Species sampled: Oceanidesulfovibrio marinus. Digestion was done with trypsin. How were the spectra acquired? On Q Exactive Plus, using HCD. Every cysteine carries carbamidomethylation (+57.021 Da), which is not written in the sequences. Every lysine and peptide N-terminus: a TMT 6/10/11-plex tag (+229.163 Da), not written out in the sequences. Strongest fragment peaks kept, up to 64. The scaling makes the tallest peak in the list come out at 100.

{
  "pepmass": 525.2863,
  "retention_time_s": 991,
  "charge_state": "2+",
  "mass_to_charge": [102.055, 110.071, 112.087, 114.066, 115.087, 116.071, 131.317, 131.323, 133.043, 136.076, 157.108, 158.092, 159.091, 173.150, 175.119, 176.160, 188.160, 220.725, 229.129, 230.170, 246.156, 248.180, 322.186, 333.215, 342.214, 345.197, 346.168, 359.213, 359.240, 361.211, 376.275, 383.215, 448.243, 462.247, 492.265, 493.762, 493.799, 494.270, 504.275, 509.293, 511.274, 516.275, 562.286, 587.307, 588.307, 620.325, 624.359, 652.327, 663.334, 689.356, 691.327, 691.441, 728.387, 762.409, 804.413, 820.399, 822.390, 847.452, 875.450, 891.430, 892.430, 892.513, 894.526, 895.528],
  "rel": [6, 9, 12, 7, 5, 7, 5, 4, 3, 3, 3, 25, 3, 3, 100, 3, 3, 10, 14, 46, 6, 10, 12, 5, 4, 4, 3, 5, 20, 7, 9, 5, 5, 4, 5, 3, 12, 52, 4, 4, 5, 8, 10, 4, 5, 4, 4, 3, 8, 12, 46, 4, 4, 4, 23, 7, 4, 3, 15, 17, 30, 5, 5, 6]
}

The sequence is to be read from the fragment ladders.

The precursor is at m/z 525.2863, its charge is 2+, and its neutral mass is 1048.558 Da.

y ladder, starting at 19.018 for water plus a proton, read from the C-terminus:
y1 175.119: +156.101 = R
y2 246.156: +71.037 = A
y3 359.240: +113.084 = L/I
y(n) 689.356: +330.116 = unidentified residues
Last y ion to whole peptide (MH+): 360.21 = M with the terminal +229.16

b ladder, starting at 1.007 for a proton, read from the N-terminus:
b1 361.211: +360.204 = M with the terminal +229.16
b2 448.243: +87.032 = S
b3 562.286: +114.043 = N
b4 691.327: +129.041 = E
b5 804.413: +113.086 = L/I
b6 875.450: +71.037 = A
From: last b ion; to: whole peptide (MH+ - H2O); difference: 156.10 = R

The matched sequence, MSNELAR, has a theoretical mass of 1048.554 Da. Telling L from I takes more than these masses.

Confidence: confident
Labelled peaks:
175.12: y1
246.16: y2
359.24: y3
689.36: y6
361.21: b1
448.24: b2
562.29: b3
691.33: b4
804.41: b5
875.45: b6
157.11: y1-H2O
158.09: y1-NH3
229.13: y2-NH3
342.21: y3-NH3
333.22: a1
663.33: a4
847.45: a6
516.28: prec-H2O++
102.06: imm E
112.09: imm R-NH3
230.17: whole tag